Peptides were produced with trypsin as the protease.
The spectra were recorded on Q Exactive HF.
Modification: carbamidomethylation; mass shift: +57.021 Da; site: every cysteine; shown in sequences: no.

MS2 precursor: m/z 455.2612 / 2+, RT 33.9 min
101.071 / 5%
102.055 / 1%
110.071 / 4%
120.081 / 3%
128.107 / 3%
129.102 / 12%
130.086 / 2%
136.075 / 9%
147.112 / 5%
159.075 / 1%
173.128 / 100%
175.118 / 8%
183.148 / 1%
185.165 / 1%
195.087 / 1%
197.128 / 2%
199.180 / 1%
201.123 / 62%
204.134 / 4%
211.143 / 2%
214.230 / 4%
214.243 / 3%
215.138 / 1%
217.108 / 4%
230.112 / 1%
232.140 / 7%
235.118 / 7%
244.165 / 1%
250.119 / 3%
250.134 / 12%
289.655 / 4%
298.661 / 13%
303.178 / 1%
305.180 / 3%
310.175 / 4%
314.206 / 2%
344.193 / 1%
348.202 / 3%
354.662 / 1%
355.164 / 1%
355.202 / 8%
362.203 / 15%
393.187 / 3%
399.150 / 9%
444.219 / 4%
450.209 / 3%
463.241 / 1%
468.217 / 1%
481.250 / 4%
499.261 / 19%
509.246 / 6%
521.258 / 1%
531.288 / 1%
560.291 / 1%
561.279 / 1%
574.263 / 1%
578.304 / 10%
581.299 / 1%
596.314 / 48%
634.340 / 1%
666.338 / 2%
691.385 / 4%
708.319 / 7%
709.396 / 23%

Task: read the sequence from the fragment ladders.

Precursor at m/z 455.2612 and 2+, hence neutral mass 908.508 Da.

y-ion ladder, read starting at the C-terminus, from H2O plus a proton (19.018):
y1 147.112: +128.094 = K
y2 204.134: +57.022 = G
y3 305.180: +101.046 = T
y4 362.203: +57.023 = G
y5 499.261: +137.058 = H
y6 596.314: +97.053 = P
y7 709.396: +113.082 = L/I
From the end of the y ladder to the whole peptide (MH+): 200.12 = a gap (could be L/I + S, or T + V, in either order)

b ladder, read from the N-terminal end, beginning with a proton (1.007):
b2 201.123: +200.116 = a gap (could be L/I + S, or T + V, in either order)
b3 314.206: +113.083 = L/I

The steps fix <200.116>LPHGTGK, where a mass stands for residues that they leave open. I and L are not distinguished.

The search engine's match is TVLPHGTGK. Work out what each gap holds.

The gap of 200.116 is TV, calculated 200.116.
The whole peptide comes to 908.508 Da, against 908.508 measured.

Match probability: 99%
Fragment assignments:
m/z 110.071: Imm-H
m/z 129.102: y1-H2O
m/z 130.086: y1-NH3
m/z 147.112: y1
m/z 159.075: internal GT
m/z 173.128: a2
m/z 183.148: internal LP-CO
m/z 195.087: internal HG
m/z 201.123: b2
m/z 204.134: y2
m/z 211.143: internal LP
m/z 235.118: internal PH
m/z 250.134: y5(2+)
m/z 289.655: y6-H2O(2+)
m/z 298.661: y6(2+)
m/z 305.180: y3
m/z 314.206: b3
m/z 344.193: y4-H2O
m/z 348.202: internal LPH
m/z 355.202: y7(2+)
m/z 362.203: y4
m/z 393.187: internal PHGT
m/z 450.209: internal PHGTG
m/z 481.250: y5-H2O
m/z 499.261: y5
m/z 578.304: y6-H2O
m/z 596.314: y6
m/z 691.385: y7-H2O
m/z 709.396: y7